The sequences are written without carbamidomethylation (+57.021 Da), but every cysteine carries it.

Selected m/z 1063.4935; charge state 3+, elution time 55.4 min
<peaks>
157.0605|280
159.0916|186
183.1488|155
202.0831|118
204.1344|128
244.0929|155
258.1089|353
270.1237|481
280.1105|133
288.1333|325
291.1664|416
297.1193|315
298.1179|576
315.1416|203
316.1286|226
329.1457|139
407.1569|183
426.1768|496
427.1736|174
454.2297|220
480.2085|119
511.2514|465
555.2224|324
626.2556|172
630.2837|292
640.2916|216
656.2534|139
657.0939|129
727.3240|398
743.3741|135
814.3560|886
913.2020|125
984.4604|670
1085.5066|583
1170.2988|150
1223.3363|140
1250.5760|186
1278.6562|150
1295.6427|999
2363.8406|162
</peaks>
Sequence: EWQEATNEYLKGQNSDPLTGISSEGYSGK
Posterior probability: 90%
Modified residues: none
Chemical formula: C137H206N36O52
Calculated mass: 3187.4582 Da
Error: +0.2 ppm
Bonds covered: 11 of 28
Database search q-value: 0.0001
Source protein: Cytochrome c oxidase polypeptide V (MMYC01_208968, A0A175VWF9)
Residues: 131-159
Precursor neutral mass: 3187.459 Da
Order taken from the database: E1-W2, Q3-D16, P17-L18, G20-I21, G28-K29
Fragment ions:
- 204.1344: y2
- 291.1664: y3
- 454.2297: y4
- 511.2514: y5
- 640.2916: y6
- 727.3240: y7
- 814.3560: y8
- 984.4604: y10
- 1085.5066: y11
- 1295.6427: y13
- 316.1286: b2
- 298.1179: b2-H2O
- 426.1768: b3-H2O
- 555.2224: b4-H2O
- 626.2556: b5-H2O
- 288.1333: a2
- 202.0831: internal NS
- 244.0929: internal NE
- 258.1089: internal QE
- 329.1457: internal QEA
- 407.1569: internal NEY
- 159.0916: imm(W)

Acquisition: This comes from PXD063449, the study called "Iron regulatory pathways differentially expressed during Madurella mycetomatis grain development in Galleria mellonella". The analysed material came from Madurella mycetomatis. Experimental condition: strain: MM55; material: mycelia; treatment: iron limitation; time: 7 days; medium: iron-deplete yeast nitrogen base with glucose and glutamine, pH 6.5; extract: SDS lysate, FASP tryptic digest. The proteins underwent trypsin digestion. MS2 spectra: HCD, acquired on Q Exactive.